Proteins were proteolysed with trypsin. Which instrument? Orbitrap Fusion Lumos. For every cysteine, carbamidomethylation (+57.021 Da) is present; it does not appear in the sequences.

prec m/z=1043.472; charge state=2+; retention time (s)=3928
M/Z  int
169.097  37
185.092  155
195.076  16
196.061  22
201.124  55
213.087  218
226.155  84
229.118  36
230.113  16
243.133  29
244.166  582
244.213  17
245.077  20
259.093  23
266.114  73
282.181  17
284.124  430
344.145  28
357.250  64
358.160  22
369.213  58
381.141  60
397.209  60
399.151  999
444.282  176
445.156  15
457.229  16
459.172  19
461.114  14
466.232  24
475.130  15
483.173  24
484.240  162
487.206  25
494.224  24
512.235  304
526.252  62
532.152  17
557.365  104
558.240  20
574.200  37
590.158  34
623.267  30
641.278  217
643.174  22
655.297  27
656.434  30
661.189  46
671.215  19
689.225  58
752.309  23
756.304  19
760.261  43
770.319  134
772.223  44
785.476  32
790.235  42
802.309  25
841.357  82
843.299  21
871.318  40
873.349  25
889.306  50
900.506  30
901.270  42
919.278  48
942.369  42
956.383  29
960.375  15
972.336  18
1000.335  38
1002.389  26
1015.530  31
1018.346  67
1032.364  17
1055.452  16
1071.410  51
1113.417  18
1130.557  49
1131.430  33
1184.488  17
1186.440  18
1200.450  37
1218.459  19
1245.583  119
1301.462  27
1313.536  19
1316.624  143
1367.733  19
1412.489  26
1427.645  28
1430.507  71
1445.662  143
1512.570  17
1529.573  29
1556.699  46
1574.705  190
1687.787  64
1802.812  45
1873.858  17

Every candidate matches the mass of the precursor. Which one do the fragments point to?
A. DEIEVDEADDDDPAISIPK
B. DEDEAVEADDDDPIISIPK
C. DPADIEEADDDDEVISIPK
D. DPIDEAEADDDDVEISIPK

Answer: C
Totals of matched b and y ions: 9 for A, 6 for B, 29 for C and 21 for D.

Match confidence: very high, 99%
Fragment assignments: 244.166 = y2+; 357.250 = y3+; 444.282 = y4+; 557.365 = y5+; 656.434 = y6+; 785.476 = y7+; 900.506 = y8+; 1015.530 = y9+; 1130.557 = y10+; 1245.583 = y11+; 1316.624 = y12+; 1445.662 = y13+; 1574.705 = y14+; 1687.787 = y15+; 1802.812 = y16+; 1873.858 = y17+; 213.087 = b2+; 284.124 = b3+; 399.151 = b4+; 512.235 = b5+; 641.278 = b6+; 770.319 = b7+; 841.357 = b8+; 956.383 = b9+; 1071.410 = b10+; 1186.440 = b11+; 1301.462 = b12+; 1430.507 = b13+; 1529.573 = b14+; 226.155 = y2-H2O+; 1427.645 = y13-H2O+; 1556.699 = y14-H2O+; 195.076 = b2-H2O+; 266.114 = b3-H2O+; 381.141 = b4-H2O+; 494.224 = b5-H2O+; 623.267 = b6-H2O+; 752.309 = b7-H2O+; 1412.489 = b13-H2O+; 185.092 = a2+; 484.240 = a5+; 169.097 = PA internal; 201.124 = IS internal; 229.118 = DI internal; 243.133 = IE internal; 245.077 = DE internal; 259.093 = EE internal; 344.145 = DEV internal; 358.160 = DIE internal; 397.209 = PADI internal; 445.156 = EEAD internal; 457.229 = DEVI internal; 459.172 = DDEV internal; 461.114 = DDDD internal; 475.130 = DDDE internal; 487.206 = DIEE internal; 526.252 = PADIE internal; 655.297 = PADIEE internal